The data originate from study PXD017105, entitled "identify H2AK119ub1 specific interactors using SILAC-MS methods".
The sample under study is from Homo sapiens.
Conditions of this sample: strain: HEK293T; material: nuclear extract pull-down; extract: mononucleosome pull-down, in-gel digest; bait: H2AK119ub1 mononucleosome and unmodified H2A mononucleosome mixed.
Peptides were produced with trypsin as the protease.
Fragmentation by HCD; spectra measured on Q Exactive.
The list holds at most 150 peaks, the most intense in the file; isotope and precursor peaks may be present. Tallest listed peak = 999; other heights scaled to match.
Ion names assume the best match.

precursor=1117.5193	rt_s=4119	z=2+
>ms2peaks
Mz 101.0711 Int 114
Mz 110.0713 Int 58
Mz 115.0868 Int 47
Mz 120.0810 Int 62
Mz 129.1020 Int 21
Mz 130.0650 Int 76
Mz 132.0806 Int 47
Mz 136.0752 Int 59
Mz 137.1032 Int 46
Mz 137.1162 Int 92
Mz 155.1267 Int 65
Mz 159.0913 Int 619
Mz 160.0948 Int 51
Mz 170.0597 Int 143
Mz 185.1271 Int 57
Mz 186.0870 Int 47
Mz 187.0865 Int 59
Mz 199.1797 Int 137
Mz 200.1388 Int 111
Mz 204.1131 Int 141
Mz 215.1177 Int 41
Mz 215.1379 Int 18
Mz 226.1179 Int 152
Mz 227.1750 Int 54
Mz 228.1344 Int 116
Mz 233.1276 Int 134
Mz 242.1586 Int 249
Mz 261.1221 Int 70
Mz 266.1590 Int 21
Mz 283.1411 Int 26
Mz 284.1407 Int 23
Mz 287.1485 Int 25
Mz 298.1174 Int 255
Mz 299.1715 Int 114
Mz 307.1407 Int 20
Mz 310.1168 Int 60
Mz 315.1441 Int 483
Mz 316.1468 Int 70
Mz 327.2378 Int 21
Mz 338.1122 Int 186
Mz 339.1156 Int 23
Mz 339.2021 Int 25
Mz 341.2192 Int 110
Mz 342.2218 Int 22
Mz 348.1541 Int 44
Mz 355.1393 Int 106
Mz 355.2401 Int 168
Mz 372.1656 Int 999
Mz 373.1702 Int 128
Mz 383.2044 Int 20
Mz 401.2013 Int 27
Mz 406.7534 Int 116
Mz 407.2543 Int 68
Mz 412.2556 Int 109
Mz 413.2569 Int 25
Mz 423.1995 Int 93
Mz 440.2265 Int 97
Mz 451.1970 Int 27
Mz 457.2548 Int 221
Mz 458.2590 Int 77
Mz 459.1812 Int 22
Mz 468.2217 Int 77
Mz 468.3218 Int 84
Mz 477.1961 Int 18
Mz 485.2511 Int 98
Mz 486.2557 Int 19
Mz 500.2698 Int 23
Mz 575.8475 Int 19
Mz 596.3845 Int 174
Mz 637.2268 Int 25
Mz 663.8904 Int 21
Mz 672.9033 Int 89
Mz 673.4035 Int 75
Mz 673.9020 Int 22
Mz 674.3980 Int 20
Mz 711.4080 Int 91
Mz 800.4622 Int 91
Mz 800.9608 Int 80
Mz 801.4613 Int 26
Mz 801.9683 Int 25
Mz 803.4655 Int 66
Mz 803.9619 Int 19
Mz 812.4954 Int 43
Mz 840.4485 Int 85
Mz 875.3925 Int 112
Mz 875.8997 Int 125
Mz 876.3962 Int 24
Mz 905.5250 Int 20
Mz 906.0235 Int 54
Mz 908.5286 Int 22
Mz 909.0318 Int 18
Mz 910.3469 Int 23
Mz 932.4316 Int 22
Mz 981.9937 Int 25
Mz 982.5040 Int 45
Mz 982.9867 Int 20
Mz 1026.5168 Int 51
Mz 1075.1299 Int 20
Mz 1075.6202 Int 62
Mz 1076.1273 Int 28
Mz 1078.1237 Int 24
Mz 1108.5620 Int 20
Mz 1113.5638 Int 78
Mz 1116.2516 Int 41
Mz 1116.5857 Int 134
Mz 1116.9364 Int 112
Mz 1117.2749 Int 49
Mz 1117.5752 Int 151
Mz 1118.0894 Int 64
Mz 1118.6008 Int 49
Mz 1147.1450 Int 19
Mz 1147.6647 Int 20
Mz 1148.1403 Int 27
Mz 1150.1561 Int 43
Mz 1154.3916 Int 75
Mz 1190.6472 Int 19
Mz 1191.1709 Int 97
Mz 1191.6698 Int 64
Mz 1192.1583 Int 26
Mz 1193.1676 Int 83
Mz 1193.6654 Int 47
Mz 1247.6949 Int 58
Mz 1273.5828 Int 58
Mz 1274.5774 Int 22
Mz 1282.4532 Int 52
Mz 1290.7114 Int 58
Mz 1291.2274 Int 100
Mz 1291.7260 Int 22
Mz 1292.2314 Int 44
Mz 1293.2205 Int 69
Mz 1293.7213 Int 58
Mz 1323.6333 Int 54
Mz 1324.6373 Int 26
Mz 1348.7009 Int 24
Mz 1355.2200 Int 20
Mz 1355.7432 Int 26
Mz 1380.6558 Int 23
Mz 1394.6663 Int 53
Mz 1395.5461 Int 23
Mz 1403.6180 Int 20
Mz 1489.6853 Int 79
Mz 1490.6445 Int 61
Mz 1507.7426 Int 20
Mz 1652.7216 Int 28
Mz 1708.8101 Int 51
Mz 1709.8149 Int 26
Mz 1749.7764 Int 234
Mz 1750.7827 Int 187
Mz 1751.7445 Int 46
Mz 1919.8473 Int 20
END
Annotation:
mz,ion
155.1267,y(1)
242.1586,y(2)
355.2401,y(3)
468.3218,y(4)
596.3845,y(6)
711.4080,y(7)
840.4485,y(8)
1026.5168,y(9)
1113.5638,y(10)
1273.5828,y(11)
1489.6853,y(13)
1652.7216,y(14)
1749.7764,y(15)
875.3925,y(15)++
1919.8473,y(17)
315.1441,b(2)
372.1656,b(3)
485.2511,b(4)
137.1162,y(1)-H2O
298.1174,b(2)-NH3
355.1393,b(3)-NH3
468.2217,b(4)-NH3
287.1485,a(2)
457.2548,a(4)
185.1271,AL internal
186.0870,QG internal
199.1797,LI-CO internal
227.1750,LI internal
233.1276,PY-CO internal
261.1221,PY internal
299.1715,QGL internal
348.1541,PYS internal
477.1961,PYSE internal
637.2268,PYSEC(cam) internal
101.0711,immonium Q
136.0752,immonium Y
159.0913,immonium W
160.0948,immonium W M+1
316.1468,b(2) M+1
373.1702,b(3) M+1
458.2590,a(4) M+1
486.2557,b(4) M+1
875.8997,y(15)++ M+1
876.3962,y(15)++ M+2
1274.5774,y(11) M+1
1750.7827,y(15) M+1
Likeliest peptide: WQGLPYSEC(cam)SWEDGALISK(+8) [99%]
Modified residues: carbamidomethylation on C9 and a heavy SILAC label on K19; Monoisotopic mass: 2233.0241 Da; Mass error: -0.0 ppm; Bond coverage: 15 of 18; Source protein: Chromodomain-helicase-DNA-binding protein 1 (CHD1, O14646); Position in protein: 413-431; Species: Homo sapiens; Precursor neutral mass: 2233.024 Da